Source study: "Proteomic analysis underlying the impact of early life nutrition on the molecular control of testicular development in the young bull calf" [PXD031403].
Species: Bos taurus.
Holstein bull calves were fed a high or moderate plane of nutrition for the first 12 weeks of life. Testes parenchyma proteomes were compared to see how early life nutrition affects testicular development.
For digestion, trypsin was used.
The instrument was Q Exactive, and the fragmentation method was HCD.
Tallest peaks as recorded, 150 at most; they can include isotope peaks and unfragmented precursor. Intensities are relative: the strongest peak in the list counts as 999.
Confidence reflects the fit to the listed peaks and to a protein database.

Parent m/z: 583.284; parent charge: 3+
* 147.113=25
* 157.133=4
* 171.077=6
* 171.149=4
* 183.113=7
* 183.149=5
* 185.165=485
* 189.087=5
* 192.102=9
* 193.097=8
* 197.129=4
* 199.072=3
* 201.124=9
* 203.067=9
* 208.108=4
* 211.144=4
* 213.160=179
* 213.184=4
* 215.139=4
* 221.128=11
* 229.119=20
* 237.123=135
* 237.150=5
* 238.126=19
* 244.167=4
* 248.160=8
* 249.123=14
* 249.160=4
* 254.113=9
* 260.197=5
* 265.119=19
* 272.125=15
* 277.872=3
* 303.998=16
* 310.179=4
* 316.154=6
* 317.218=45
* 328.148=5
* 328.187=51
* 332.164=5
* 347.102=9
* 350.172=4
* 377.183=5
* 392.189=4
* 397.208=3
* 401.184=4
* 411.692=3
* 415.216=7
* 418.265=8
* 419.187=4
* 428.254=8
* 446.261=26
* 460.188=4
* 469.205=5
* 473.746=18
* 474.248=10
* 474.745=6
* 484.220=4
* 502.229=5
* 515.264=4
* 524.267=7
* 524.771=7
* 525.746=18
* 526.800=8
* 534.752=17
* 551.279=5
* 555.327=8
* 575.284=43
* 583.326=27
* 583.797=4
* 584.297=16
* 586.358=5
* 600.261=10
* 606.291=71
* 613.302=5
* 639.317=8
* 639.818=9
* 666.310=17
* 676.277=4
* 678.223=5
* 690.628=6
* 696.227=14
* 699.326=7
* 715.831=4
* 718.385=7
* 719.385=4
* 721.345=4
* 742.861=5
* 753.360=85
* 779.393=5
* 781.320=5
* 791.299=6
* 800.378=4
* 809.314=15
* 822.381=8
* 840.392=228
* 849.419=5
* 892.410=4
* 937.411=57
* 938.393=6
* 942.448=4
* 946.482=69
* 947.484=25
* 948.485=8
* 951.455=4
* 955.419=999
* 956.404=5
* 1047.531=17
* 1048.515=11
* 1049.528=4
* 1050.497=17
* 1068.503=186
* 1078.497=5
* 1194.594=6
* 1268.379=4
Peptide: TYSTTFTPMYHAVTK - 90%
PTMs: none | Elemental formula: C80H118N18O24S | Bond coverage: 9 of 14 | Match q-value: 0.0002 | Protein's organism: Bos taurus | Precursor neutral mass: 1746.830 Da
Peak annotations:
147.113: y1+
201.124: y4-NH3++
237.123: a2+
238.126: a2+ isotope
248.160: y2+
265.119: b2+
418.265: y4+
473.746: y8++
474.248: y8++ isotope
515.264: y9-H2O++
524.267: y9++
524.771: y9++ isotope
555.327: y5+
639.317: y11-H2O++
639.818: y11-NH3++
718.385: y6+
719.385: y6+ isotope
946.482: y8+
947.484: y8+ isotope
948.485: y8+ 2nd isotope
1047.531: y9+
1194.594: y10+